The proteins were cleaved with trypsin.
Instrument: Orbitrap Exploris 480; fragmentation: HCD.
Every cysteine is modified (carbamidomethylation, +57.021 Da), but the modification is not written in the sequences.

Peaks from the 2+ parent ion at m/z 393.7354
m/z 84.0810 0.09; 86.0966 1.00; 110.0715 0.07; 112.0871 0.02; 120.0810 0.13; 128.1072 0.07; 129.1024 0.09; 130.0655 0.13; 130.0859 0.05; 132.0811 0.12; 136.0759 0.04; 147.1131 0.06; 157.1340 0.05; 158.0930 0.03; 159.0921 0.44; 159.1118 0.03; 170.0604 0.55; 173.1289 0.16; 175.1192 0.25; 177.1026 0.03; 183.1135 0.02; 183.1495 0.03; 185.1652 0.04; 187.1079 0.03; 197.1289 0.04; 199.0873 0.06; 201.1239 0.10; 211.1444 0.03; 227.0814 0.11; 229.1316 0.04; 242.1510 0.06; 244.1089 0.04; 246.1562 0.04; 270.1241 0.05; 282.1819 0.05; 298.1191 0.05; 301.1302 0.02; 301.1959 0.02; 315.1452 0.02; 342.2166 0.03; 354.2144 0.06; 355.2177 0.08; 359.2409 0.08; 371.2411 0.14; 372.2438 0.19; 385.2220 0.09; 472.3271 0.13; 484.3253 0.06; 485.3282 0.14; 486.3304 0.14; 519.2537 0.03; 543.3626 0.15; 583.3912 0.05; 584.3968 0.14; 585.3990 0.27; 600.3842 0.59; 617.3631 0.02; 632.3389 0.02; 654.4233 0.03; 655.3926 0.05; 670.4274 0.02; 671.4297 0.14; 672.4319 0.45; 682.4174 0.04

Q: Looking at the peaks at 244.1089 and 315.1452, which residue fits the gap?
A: Difference 71.0363, in line with alanine (A) (residue mass 71.0371).

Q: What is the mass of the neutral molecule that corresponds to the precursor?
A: 785.456 Da, where the mass equals 2 times (m/z − 1.00728).

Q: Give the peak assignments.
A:
| m/z | ion |
|---|---|
| 175.1192 | y1 +R |
| 246.1562 | y2 +A |
| 359.2409 | y3 +L |
| 472.3271 | y4 +L |
| 543.3626 | y5 +A |
| 600.3842 | y6 +G |
| 244.1089 | b2 +WG |
| 315.1452 | b3 +A |
| 158.0930 | y1-NH3 |
| 229.1316 | y2-NH3 |
| 342.2166 | y3-NH3 |
| 385.2220 | precursor-NH3++ |
| 242.1510 | int(GAL) |
| 86.0966 | imm. L/I |
| 112.0871 | imm. R-NH3 |
| 159.0921 | imm. W |

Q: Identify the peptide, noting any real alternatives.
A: WGALLAR (confidence 99%)
Another precursor seems to contribute: LSVLPVR (2+, m/z 392.26): b2 201.1239, y3 371.2411, y4 484.3253, y5 583.3912, y6 670.4274